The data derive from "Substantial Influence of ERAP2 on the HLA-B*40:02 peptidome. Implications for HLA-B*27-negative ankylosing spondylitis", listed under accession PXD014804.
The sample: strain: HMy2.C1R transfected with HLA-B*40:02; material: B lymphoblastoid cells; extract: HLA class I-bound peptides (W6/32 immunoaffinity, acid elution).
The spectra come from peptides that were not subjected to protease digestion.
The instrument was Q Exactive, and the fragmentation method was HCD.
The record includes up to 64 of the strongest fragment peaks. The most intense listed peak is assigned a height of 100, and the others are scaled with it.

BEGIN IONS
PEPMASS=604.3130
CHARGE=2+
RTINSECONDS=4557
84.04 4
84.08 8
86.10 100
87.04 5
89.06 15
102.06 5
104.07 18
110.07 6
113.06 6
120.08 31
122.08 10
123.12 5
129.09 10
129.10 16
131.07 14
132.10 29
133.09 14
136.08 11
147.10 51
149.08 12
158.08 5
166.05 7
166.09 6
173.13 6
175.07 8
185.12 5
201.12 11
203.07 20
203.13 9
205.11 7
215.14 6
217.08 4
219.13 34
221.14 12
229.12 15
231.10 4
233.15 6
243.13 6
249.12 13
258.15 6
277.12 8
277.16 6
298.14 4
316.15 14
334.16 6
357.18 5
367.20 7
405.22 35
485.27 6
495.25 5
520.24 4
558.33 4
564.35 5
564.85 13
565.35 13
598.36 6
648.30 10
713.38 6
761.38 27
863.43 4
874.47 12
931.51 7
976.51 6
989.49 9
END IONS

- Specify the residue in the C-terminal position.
  Leucine or isoleucine (L/I).

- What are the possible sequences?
    FEKDQIIDSL - 99%

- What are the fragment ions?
  132.10 [y1], 219.13 [y2], 334.16 [y3], 931.51 [y8], 277.12 [b2], 520.24 [b4], 648.30 [b5], 761.38 [b6], 874.47 [b7], 989.49 [b8], 495.25 [b8^2], 201.12 [y2-H2O], 316.15 [y3-H2O], 249.12 [a2], 175.07 [internal DS-CO], 203.07 [internal DS], 229.12 [internal ID], 258.15 [internal EK], 357.18 [internal DQI], 485.27 [internal KDQI], 84.04 [immonium E-H2O], 84.08 [immonium K-NH3], 86.10 [immonium L/I], 102.06 [immonium E], 120.08 [immonium F]

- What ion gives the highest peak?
  m/z: 86.10 | Ion: immonium L/I | Description: the immonium ion of leucine or isoleucine

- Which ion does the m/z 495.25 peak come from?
  m/z 495.25 is due to b8^2, that is, the first 8 residues (FEKDQIID), charge 2+.

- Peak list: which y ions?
  y1, y2, y3 and y8.

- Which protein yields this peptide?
  SCY1-like protein 2 (SCYL2, Q6P3W7), residues 77 to 86.